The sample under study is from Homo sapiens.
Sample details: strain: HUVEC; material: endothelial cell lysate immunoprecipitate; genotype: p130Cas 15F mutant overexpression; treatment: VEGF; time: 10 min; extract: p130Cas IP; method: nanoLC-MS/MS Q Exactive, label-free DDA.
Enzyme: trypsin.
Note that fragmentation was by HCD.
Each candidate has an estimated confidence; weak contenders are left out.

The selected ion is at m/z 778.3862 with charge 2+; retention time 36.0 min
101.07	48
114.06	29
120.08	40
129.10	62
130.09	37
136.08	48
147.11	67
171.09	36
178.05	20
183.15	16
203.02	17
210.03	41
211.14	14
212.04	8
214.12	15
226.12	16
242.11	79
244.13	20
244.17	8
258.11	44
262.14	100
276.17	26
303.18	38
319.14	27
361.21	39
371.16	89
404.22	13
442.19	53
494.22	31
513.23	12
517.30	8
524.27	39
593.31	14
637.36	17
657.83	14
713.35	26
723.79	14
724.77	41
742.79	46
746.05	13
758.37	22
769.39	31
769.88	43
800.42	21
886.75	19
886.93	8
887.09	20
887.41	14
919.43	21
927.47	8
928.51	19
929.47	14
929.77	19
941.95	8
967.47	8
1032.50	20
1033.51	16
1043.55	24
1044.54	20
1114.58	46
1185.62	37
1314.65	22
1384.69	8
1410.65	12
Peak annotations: {"y1 +K": 147.11, "y2 +D": 262.14, "y3 +V": 361.21, "y4 +Y": 524.27, "y5 +L": 637.36, "y6 +Y": 800.42, "y7 +K": 928.51, "y8 +D": 1043.55, "y9 +A": 1114.58, "y10 +A": 1185.62, "y10(2+)": 593.31, "b8": 919.43, "b9 +L": 1032.50, "y1-18": 129.10, "y1-17": 130.09, "y2-18": 244.13, "precursor-18(2+)": 769.39, "precursor-17(2+)": 769.88, "internal-AAD": 258.11, "immonium Q": 101.07, "immonium Y": 136.08}
Ranked matches: {"[Carbamyl]-AQQAADKYLYVDK": "very likely"}
Modifications: carbamylation on the N-terminus; Formula: C69H106N18O23; Intensity explained: 44%; Species: Homo sapiens; Observed mass: 1554.758 Da; Stretches of unproven order: A1-Q3